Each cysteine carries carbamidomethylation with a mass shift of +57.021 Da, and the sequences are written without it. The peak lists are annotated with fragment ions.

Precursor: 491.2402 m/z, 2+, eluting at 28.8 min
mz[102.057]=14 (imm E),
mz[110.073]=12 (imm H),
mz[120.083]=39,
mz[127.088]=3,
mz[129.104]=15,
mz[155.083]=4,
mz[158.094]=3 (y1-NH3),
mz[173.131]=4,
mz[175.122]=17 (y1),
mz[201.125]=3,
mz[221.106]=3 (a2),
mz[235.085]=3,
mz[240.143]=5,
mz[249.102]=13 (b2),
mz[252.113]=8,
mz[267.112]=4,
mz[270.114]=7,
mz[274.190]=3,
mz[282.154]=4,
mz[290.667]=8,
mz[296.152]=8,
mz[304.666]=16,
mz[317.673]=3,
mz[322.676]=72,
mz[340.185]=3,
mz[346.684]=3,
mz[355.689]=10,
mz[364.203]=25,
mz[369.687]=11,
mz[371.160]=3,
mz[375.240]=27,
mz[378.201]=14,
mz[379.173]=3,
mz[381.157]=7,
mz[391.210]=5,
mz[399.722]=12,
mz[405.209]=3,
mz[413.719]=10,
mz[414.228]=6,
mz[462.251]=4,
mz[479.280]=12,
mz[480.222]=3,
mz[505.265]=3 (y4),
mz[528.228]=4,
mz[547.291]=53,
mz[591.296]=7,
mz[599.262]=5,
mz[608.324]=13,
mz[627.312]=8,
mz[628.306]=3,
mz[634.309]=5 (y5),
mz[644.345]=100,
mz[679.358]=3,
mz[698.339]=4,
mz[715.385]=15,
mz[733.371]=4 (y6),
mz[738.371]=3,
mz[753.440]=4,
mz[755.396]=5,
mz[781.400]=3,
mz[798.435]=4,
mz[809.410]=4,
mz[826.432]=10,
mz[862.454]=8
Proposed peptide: (-17.03)-QHVEQMAR (confidence 90%)
Elemental formula: C40H64N14O13S
Monoisotopic mass: 980.4498 Da
Share of listed intensity explained: 11%
Bond coverage: 4 of 7
From protein: Thymidine kinase (tdk, A0A1D2LST0)
Protein positions: 93-100
Protein's organism: Brochothrix thermosphacta
Residues the ladder does not order: Q1-H2, Q5-A7
Another precursor seems to contribute: KVNHEFAPGDTVR (3+), giving 274.190 (y2); 375.240 (y3); 479.280 (b4); 547.291 (y5); 608.324 (b5); 644.345 (y6); 715.385 (y7); 755.396 (b6); 826.432 (b7); 862.454 (y8)

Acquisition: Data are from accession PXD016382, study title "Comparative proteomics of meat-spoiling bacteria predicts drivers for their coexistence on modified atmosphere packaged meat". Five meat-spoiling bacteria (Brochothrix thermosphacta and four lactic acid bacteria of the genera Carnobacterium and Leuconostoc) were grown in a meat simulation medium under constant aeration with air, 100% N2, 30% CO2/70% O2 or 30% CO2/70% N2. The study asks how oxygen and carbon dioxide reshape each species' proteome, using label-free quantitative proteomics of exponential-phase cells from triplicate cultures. Sample conditions: material: bacterial cells; medium: meat simulation medium; time: exponential growth phase. Protease used: trypsin. Spectra were recorded on Q Exactive HF-X using HCD fragmentation.